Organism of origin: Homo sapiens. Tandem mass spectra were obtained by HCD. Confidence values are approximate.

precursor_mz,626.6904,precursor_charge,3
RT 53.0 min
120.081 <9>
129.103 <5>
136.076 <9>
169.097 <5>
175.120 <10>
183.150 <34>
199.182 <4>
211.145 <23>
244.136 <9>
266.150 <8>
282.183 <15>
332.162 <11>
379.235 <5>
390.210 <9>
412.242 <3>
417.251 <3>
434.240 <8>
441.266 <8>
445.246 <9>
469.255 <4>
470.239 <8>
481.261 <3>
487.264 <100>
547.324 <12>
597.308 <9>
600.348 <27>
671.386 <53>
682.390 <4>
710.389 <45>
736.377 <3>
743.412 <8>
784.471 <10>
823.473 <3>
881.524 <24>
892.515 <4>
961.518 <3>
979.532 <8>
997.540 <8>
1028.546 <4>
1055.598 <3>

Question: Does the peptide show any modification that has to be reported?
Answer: No, none.

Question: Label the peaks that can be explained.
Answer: 136.08 (Imm-Y), 169.10 (int PA), 175.12 (y1), 183.15 (a2), 211.15 (b2), 244.14 (y4++), 266.15 (int PPA), 282.18 (int PLA), 332.16 (int PAY), 379.24 (b4), 390.21 (y3), 434.24 (int PPAPA), 441.27 (y8++), 445.25 (int PAYL), 469.26 (y4-H2O), 470.24 (y4-NH3), 487.26 (y4), 547.32 (b6), 597.31 (int PPAPAY), 600.35 (y5), 671.39 (y6), 682.39 (a7), 710.39 (b7), 784.47 (y7), 823.47 (b8), 881.52 (y8), 979.53 (b10-H2O), 997.54 (b10), 1055.60 (y10)

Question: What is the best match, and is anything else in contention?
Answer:
  LPPAPAYLSSPLALPSQR [99%]

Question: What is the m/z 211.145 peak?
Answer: m/z 211.145 is assigned as b2, that is, the first 2 residues (LP), charge 1+.

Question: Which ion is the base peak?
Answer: The ion y4 gives the peak at m/z 487.264; it corresponds to the last 4 residues (PSQR), charge 1+.